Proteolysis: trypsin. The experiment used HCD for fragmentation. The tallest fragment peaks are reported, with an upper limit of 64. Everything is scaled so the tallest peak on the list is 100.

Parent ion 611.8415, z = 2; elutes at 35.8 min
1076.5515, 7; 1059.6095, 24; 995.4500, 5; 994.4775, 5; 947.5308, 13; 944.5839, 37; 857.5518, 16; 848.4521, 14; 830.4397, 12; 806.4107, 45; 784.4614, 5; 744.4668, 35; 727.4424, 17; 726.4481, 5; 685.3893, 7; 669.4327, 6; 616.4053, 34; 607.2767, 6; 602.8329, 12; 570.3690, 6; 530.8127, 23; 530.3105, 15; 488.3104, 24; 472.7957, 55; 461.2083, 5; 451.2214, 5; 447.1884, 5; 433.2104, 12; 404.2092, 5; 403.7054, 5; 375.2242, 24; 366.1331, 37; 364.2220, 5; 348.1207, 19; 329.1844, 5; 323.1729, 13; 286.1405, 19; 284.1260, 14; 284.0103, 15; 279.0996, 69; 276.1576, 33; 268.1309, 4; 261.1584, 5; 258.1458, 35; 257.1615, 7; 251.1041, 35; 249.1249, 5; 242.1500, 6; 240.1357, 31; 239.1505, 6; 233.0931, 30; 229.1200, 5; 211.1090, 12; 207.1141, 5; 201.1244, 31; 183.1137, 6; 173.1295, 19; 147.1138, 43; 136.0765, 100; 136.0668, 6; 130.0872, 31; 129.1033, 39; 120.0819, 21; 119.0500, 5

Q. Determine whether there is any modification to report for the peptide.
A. No modification to report.

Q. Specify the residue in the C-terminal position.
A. K (lysine).

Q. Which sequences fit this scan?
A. YDSLQKIVEK [99%]

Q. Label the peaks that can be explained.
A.
m/z 136.0765: Y immonium
m/z 279.0996: b2
m/z 472.7957: y8++
m/z 147.1138: y1
m/z 129.1033: y1-H2O
m/z 944.5839: y8
m/z 366.1331: b3
m/z 258.1458: y2-H2O
m/z 744.4668: y6
m/z 251.1041: a2
m/z 616.4053: y5
m/z 276.1576: y2
m/z 130.0872: y1-NH3
m/z 201.1244: internal-SL
m/z 488.3104: y4
m/z 375.2242: y3
m/z 1059.6095: y9
m/z 173.1295: internal-SL-CO
m/z 348.1207: b3-H2O
m/z 727.4424: y6-NH3
m/z 857.5518: y7
m/z 530.3105: y9++
m/z 848.4521: b7
m/z 947.5308: b8
m/z 211.1090: internal-VE-H2O
m/z 602.8329: precursor-H2O++
m/z 830.4397: b7-H2O
m/z 257.1615: internal-QK
m/z 607.2767: b5
m/z 183.1137: internal-SL-H2O
m/z 242.1500: internal-LQ
m/z 229.1200: internal-VE
m/z 329.1844: internal-SLQ
m/z 461.2083: b4-H2O
m/z 364.2220: y6-NH3++
m/z 726.4481: y6-H2O

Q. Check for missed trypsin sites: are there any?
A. 1 found, after K6.

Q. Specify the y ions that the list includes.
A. y1, y2, y3, y4, y5, y6, y7, y8 and y9.